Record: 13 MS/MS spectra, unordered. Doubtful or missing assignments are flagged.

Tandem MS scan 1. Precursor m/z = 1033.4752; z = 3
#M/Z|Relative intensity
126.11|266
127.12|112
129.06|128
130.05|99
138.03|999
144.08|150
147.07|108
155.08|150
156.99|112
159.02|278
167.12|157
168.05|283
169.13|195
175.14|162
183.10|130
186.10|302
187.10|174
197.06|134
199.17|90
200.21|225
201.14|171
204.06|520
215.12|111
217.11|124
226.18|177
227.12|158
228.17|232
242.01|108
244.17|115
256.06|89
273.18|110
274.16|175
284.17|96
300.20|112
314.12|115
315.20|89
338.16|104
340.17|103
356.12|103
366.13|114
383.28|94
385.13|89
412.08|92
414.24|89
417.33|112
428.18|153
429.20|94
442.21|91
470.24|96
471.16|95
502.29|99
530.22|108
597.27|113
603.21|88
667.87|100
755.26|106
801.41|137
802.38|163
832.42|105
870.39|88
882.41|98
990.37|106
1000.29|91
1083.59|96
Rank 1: no peptide assigned

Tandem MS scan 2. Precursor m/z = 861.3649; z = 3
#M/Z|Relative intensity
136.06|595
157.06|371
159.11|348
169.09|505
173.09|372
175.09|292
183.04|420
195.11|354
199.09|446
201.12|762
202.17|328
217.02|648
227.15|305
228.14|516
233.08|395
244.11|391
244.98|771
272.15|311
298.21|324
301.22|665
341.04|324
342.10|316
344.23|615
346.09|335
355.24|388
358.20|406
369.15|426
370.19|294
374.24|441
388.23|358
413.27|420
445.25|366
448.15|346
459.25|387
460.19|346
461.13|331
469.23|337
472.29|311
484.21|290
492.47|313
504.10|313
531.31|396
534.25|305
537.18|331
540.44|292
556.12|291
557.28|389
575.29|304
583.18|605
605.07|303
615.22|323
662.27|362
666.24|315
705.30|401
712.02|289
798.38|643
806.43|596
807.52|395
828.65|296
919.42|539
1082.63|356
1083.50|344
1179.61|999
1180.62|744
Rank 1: unidentified

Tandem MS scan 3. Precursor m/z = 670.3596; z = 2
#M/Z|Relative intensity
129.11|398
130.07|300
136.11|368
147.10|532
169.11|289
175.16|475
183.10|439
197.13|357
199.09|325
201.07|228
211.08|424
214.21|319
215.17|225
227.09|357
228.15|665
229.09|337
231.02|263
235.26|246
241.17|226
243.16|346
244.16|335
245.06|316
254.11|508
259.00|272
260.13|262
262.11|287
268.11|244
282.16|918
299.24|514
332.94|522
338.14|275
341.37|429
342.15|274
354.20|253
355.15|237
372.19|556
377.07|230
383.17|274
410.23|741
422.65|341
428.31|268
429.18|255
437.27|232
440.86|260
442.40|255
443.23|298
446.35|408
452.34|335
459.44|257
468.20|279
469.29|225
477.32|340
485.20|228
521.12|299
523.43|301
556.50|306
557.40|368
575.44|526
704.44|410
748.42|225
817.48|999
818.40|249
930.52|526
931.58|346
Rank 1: [-17.0265]-QAVQILEELADK
Match confidence: high, 99%
Error: +1.2 ppm | Source protein: Endophilin-A2 (Sh3gl1, Q62419)
Peak assignments: 129.11 y1-H2O; 147.10 y1; 183.10 b2; 254.11 a3; 262.11 y2; 282.16 b3; 410.23 b4; 428.31 y4-H2O; 446.35 y4; 523.43 b5; 575.44 y5; 704.44 y6; 748.42 b7-NH3; 817.48 y7; 818.40 y7 iso1; 930.52 y8; 931.58 y8 iso1

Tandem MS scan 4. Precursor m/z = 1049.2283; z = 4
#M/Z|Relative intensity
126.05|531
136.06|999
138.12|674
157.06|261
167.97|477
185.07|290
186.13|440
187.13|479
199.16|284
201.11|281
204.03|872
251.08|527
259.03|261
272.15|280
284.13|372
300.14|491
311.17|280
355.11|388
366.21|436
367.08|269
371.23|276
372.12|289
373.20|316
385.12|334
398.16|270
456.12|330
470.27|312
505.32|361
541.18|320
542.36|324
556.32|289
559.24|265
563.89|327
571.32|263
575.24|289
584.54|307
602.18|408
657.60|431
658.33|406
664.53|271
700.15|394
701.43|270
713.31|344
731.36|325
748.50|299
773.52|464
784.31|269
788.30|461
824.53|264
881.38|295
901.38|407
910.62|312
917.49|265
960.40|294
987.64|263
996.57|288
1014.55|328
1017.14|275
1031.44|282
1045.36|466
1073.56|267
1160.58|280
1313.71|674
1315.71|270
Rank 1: unknown

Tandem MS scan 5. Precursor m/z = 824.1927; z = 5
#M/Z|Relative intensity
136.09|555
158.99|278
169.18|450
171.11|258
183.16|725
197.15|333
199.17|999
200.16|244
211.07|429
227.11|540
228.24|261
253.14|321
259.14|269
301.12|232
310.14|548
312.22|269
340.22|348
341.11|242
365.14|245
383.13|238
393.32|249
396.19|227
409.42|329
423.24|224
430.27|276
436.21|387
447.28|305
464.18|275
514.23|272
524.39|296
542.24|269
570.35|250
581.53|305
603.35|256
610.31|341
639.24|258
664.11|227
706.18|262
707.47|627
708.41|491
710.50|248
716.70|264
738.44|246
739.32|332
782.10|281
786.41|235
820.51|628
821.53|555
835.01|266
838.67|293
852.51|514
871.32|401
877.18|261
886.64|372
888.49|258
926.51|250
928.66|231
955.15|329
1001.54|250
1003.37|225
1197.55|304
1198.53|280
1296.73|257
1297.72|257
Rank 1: unidentified

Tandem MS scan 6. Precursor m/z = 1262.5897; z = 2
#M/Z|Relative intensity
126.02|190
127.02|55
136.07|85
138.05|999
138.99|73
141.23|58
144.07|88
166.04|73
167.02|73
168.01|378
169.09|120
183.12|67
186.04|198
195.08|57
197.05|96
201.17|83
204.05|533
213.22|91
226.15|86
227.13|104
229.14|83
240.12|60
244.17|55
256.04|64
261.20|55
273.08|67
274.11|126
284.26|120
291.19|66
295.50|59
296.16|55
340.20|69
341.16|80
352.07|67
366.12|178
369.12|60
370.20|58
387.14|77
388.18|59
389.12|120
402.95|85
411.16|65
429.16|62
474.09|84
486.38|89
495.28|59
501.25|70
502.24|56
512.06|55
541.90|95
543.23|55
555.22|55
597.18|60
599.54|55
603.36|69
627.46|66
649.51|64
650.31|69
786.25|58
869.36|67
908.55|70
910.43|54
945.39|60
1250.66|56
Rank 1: no peptide assigned

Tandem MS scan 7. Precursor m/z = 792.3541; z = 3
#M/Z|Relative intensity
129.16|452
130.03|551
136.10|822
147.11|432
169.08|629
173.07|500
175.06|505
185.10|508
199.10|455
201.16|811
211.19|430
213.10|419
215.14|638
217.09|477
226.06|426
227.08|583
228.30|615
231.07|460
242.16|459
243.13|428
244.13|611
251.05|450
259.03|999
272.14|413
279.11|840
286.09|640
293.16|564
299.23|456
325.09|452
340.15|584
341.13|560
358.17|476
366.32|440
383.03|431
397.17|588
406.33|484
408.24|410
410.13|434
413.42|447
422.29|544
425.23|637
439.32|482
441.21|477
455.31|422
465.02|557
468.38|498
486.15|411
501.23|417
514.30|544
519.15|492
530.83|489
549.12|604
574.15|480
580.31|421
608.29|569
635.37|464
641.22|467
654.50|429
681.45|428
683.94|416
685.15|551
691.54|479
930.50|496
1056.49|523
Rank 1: unidentified

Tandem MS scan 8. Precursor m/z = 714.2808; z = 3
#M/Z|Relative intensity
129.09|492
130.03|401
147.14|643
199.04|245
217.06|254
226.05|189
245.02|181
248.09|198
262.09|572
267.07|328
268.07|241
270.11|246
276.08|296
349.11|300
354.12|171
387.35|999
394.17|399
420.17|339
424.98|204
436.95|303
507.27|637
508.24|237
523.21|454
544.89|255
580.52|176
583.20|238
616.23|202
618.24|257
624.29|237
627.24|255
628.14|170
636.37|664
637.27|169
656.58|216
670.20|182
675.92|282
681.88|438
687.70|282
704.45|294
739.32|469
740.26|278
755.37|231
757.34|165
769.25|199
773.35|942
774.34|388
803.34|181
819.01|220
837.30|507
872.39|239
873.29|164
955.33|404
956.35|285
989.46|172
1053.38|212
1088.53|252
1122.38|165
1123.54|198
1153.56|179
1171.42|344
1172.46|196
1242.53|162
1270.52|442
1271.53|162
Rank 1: [-17.0265]-QRGS[+79.9663]ETDTDSEVHESASDK
Match confidence: medium, 75%
Alternative assignments: [-17.0265]-QRGSETDT[+79.9663]DSEVHESASDK (very low, 15%); [-17.0265]-QRGSET[+79.9663]DTDSEVHESASDK (very low, 5%)
The doubt is over which residue is modified.
Source protein: Protein PRRC2C (Prrc2c, Q3TLH4)
Peak assignments under the best match: 129.09 y1-H2O; 147.14 y1; 262.09 y2; 349.11 y3; 387.35 y7 2+; 394.17 b4-H3PO4; 420.17 y4; 436.95 y8 2+; 507.27 y5; 508.24 y5 iso1; 523.21 b5-H3PO4; 544.89 y10 2+; 618.24 y6-H2O; 624.29 b6-H3PO4; 636.37 y6; 637.27 y6 iso1; 675.92 b12-H2O 2+; 681.88 precursor-H3PO4 3+; 704.45 b13-H3PO4 2+; 739.32 b7-H3PO4; 740.26 b7-H3PO4 iso1; 755.37 y7-H2O; 773.35 y7; 774.34 y7 iso1; 837.30 b7; 872.39 y8; 873.29 y8 iso1; 1053.38 b9; 1088.53 y10; 1122.38 b10-H2O; 1171.42 b11-H3PO4; 1172.46 b11-H3PO4 iso1; 1270.52 b12-H3PO4; 1271.53 b12-H3PO4 iso1

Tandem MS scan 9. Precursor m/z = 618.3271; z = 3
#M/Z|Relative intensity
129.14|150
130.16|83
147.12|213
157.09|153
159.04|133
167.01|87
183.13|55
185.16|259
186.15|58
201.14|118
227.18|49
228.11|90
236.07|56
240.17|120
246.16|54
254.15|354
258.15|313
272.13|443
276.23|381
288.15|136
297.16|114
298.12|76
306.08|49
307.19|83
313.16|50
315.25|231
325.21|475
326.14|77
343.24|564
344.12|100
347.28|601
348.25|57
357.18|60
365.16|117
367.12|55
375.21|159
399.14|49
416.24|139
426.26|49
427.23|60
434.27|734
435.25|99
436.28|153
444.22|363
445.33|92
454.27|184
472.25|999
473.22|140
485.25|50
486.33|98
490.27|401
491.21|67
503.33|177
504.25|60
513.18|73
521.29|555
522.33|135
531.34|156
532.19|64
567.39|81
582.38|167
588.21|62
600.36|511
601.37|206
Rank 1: no peptide assigned

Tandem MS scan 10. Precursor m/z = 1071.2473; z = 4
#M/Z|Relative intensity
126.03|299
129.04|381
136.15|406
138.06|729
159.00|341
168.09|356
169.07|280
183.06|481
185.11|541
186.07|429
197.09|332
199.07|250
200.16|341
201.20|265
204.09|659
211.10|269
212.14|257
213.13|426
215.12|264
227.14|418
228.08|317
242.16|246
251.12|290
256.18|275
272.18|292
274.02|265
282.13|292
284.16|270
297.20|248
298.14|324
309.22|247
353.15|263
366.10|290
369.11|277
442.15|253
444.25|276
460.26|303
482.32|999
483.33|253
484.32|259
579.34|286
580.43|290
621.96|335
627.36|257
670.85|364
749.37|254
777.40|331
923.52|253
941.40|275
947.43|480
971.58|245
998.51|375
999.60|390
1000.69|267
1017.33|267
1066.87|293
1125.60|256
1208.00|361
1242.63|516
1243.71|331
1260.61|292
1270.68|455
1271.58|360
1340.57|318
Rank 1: not identified

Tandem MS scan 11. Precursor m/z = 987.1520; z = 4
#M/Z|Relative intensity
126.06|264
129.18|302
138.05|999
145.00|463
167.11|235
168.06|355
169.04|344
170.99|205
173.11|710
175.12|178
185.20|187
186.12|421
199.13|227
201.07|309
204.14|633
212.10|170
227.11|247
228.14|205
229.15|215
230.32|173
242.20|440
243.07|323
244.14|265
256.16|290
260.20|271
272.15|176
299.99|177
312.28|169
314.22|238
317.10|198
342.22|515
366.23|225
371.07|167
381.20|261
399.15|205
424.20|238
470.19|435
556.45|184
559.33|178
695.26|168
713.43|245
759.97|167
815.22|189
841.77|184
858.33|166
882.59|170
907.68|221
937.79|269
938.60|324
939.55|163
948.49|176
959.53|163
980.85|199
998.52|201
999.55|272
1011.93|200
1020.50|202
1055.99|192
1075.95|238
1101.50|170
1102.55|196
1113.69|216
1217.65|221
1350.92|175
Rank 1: no reliable match

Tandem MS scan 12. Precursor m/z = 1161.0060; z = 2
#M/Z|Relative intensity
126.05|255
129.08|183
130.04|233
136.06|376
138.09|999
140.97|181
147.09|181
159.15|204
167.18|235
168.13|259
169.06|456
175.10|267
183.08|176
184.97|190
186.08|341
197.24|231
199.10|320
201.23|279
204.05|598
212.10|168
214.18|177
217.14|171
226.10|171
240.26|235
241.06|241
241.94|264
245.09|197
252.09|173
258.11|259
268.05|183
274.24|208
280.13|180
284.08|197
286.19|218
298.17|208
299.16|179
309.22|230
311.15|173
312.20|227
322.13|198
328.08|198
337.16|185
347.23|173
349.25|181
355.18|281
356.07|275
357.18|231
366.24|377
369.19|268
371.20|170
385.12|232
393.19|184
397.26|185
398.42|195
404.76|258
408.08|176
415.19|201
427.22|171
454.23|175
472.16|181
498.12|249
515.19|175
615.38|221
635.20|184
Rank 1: not identified

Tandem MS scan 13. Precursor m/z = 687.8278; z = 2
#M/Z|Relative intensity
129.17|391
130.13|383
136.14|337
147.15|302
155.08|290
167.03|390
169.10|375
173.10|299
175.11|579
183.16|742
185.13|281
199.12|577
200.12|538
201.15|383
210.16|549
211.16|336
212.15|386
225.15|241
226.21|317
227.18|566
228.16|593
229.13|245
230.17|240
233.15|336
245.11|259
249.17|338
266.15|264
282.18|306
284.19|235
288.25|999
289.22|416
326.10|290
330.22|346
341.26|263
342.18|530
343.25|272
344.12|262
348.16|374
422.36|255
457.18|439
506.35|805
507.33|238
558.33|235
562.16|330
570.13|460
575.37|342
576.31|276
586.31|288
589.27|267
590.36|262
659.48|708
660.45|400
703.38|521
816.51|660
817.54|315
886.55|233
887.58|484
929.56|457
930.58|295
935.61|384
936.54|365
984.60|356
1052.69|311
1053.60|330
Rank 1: VTM[+15.9949]ILQS[+79.9663]PSFR
Match confidence: high, 98%
Error: -0.3 ppm | Source protein: Beta-adducin (Add2, Q9QYB8)
Peak assignments: 173.10 a2; 175.11 y1; 183.16 b2-H2O; 330.22 b3-H2O; 348.16 b3; 506.35 y4; 507.33 y4 iso1; 575.37 y5-H3PO4; 589.27 y10-H3PO4 2+; 703.38 y6-H3PO4; 816.51 y7-H3PO4; 817.54 y7-H3PO4 iso1; 929.56 y8-H3PO4; 930.58 y8-H3PO4 iso1; 1053.60 b9

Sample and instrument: Species: Mus musculus. Source instrument: Orbitrap Fusion Lumos. The fragment scans are low resolution (about ±0.5 m/z).